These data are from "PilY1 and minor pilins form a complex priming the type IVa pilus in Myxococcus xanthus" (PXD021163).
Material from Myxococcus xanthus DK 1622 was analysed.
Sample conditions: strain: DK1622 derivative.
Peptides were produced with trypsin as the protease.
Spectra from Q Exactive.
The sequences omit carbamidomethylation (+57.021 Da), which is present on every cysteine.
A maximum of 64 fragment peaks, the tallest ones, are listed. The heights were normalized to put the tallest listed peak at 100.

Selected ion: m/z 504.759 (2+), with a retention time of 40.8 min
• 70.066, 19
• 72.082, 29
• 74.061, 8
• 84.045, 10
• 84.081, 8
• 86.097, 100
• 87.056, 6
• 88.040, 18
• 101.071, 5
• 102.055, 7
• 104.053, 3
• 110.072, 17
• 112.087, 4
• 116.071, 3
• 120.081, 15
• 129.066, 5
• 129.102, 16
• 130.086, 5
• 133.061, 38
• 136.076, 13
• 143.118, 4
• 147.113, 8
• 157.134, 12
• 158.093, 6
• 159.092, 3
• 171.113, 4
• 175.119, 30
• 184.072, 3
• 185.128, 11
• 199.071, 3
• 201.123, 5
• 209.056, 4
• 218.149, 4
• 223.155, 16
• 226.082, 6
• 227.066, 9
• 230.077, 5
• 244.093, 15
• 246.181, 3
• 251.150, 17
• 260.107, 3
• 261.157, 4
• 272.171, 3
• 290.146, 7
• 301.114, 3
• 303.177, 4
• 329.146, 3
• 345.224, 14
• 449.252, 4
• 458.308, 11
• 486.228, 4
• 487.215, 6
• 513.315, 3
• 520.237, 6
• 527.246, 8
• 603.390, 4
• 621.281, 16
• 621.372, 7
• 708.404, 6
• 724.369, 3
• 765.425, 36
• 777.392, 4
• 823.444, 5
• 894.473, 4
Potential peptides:
- DQGSYLGLR [almost certain, 99%]
Molecular formula: C43H69N13O15 | Monoisotopic mass: 1007.5036 Da | Backbone bonds with an ion: 6 of 8 | Source protein: Uncharacterized protein (MXAN_5162, Q1D208) | Protein positions: 259-267 | Organism: Myxococcus xanthus | Precursor neutral mass: 1007.503 Da | Order not fixed by the main ion series: D1-Q2, G7-L8
Assigned peaks:
- Imm-Q-NH3, 84.045
- Imm-L/I, 86.097
- a1+, 88.040
- Imm-Q, 101.071
- Imm-R-NH3, 112.087
- Imm-Y, 136.076
- internal-LG-CO, 143.118
- y1-NH3+, 158.093
- internal-LG, 171.113
- y1+, 175.119
- b2-H2O+, 226.082
- b2-NH3+, 227.066
- b2+, 244.093
- b3+, 301.114
- y3+, 345.224
- y4+, 458.308
- y5+, 621.372
- y6+, 708.404
- y7+, 765.425